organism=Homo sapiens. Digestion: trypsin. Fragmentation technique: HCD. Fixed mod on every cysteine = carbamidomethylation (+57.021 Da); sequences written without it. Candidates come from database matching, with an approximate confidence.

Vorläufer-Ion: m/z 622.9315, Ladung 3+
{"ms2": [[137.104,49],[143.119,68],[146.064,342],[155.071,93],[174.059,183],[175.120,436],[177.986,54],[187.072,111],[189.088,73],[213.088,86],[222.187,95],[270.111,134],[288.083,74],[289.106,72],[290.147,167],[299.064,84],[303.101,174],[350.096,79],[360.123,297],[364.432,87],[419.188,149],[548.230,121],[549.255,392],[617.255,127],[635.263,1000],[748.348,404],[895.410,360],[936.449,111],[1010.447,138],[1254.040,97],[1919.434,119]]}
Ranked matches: {"(+42.01)-MEGLDDGPDFLSEEDR": "99%"}
Bond coverage: 11 of 15
Measured neutral mass: 1865.773 Da
Peak annotations: 175.120 is y1, 290.147 is y2, 419.188 is y3, 548.230 is y4, 635.263 is y5, 748.348 is y6, 895.410 is y7, 1010.447 is y8, 174.059 is b1, 303.101 is b2, 360.123 is b3, 146.064 is a1, 617.255 is precursor-NH3+++, 187.072 is int. EG, 213.088 is int. PD, 270.111 is int. DGP, 288.083 is int. DDG